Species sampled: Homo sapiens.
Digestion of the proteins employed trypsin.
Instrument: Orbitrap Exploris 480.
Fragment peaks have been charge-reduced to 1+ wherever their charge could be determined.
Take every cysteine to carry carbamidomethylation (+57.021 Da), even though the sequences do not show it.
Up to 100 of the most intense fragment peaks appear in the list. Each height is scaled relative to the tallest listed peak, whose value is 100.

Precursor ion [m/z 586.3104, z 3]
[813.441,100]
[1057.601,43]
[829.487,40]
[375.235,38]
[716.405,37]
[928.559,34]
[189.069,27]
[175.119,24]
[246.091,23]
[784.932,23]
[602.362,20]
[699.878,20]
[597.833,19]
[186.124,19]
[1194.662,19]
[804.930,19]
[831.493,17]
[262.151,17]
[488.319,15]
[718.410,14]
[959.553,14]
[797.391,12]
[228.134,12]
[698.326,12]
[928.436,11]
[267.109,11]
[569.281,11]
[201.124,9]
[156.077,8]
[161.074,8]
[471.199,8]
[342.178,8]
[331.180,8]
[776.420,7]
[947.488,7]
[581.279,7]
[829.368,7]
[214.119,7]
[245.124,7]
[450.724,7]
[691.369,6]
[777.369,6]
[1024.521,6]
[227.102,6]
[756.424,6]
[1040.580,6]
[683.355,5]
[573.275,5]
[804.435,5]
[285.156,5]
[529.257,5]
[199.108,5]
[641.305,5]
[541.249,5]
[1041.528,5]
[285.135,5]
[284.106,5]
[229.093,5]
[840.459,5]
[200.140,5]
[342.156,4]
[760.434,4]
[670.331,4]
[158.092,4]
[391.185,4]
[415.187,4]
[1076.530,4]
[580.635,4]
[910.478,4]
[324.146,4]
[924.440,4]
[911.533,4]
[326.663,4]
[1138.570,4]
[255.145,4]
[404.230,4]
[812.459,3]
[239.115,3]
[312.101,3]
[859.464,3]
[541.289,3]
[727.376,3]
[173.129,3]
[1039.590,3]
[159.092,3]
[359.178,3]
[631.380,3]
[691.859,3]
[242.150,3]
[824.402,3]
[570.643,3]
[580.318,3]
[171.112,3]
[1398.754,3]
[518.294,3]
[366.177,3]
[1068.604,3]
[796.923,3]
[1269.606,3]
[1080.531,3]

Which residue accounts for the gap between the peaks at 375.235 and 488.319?
The gap comes to 113.084. The residue that fits is leucine or isoleucine (L/I), residue mass 113.084.

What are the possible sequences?
MGGLGFHEVLNNLISR [very strong, 99%]

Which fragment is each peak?
813.441 is y15^2 | 1057.601 is y9 | 829.487 is y7 | 375.235 is y3 | 716.405 is y6 | 928.559 is y8 | 189.069 is b2 | 175.119 is y1 | 246.091 is b3 | 784.932 is y14^2 | 602.362 is y5 | 699.878 is y12^2 | 597.833 is y10^2 | 1194.662 is y10 | 804.930 is y15-NH3^2 | 262.151 is y2 | 488.319 is y4 | 228.134 is internal LN | 928.436 is b9 | 267.109 is internal HE | 569.281 is b11-H2O^2 | 201.124 is internal IS | 161.074 is a2 | 471.199 is internal GFHE | 342.178 is internal LNN | 331.180 is a4 | 776.420 is y14-NH3^2 | 829.368 is b8 | 245.124 is y2-NH3 | 691.369 is y12-NH3^2 | 756.424 is y13^2 | 1040.580 is y9-NH3 | 804.435 is y15-H2O^2 | 285.156 is internal GGLG | 1041.528 is b10 | 285.135 is internal FH | 229.093 is internal NN | 200.140 is internal LN-CO | 342.156 is internal GFH | 158.092 is y1-NH3 | 415.187 is b8^2 | 580.635 is precursor-NH3^3 | 911.533 is y8-NH3 | 812.459 is y7-NH3 | 239.115 is internal HE-CO | 173.129 is internal IS-CO | 1039.590 is y9-H2O | 359.178 is b4 | 171.112 is internal GL | 1398.754 is y12 | 366.177 is internal HEV | 1269.606 is b12

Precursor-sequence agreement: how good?
The deviation from the calculated m/z of 586.3103 is +0.2 ppm.

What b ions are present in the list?
b2, b3, b4, b8, b9, b10 and b12.